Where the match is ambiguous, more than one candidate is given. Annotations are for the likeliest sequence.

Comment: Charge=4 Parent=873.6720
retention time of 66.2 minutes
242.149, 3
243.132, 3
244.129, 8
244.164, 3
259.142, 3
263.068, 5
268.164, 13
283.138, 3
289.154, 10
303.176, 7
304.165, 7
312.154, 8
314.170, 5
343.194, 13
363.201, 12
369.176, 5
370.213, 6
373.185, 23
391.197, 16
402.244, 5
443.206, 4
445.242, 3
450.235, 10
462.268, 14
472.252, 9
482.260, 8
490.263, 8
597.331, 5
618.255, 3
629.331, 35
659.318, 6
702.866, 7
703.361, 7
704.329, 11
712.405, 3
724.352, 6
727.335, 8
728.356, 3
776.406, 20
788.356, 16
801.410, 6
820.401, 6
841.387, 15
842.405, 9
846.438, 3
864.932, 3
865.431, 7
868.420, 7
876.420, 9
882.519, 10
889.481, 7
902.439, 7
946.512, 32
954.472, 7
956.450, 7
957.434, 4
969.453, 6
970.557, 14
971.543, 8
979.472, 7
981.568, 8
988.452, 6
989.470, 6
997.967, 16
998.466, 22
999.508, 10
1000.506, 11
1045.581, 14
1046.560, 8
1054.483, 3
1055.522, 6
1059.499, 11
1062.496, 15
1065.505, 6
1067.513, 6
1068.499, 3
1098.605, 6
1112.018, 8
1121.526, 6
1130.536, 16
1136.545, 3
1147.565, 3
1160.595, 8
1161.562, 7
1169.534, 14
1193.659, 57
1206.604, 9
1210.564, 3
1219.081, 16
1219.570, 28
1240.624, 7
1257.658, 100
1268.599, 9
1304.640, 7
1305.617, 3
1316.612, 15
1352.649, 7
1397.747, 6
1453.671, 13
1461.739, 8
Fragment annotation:
- internal-PAV, 268.164
- internal-ANP, 283.138
- y3, 303.176
- internal-VVD, 314.170
- b5-CH4SO, 482.260
- y7, 704.329
- y13 2+, 727.335
- b8, 788.356
- y8, 841.387
- y16 2+, 876.420
- b10, 956.450
- y17 2+, 969.453
- y9, 988.452
- y18-NH3 2+, 989.470
- y18 2+, 997.967
- y18 2+ 13C, 998.466
- b11, 1055.522
- y10, 1059.499
- y19 2+, 1062.496
- y20 2+, 1112.018
- y11, 1130.536
- y21 2+, 1169.534
- y22-NH3 2+, 1210.564
- y22 2+, 1219.081
- y23 2+, 1268.599
- y12, 1316.612
- y25 2+, 1352.649
- y13, 1453.671
Suggested sequence: AVLDM[Oxidation]GANPAVVDVEGWNALHWAAFHNSAEGAR
Estimated probability: 0.99
Also possible: none in contention
Modified residues: oxidation on M5
Formula: C154H227N45O47S
Monoisotopic mass: 3490.6477 Da
Precursor error: +3.2 ppm
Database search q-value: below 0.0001
Protein match: Uncharacterized protein (PTTT1_LOCUS47041, A0A8J9SHR0)
Species: Phaeodactylum tricornutum
Probable second peptide in the scan: VSVGFPDVGINM[Oxidation]INLR/2 at m/z 873.97, with b4 343.194, y3 402.244, b5 490.263, y6 776.406, b8 801.410, y8 946.512, y9 1045.581, y11 1257.658, y13 1461.739

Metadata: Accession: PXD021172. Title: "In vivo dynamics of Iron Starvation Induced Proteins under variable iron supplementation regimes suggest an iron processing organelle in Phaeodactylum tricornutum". The sample originates from Phaeodactylum tricornutum. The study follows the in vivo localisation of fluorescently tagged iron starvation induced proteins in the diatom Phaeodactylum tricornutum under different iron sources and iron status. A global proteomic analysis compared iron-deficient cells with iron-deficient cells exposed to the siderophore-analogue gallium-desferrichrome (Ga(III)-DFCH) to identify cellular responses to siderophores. Sample details: material: cells. Digest: trypsin. The instrument in this experiment was Q Exactive Plus.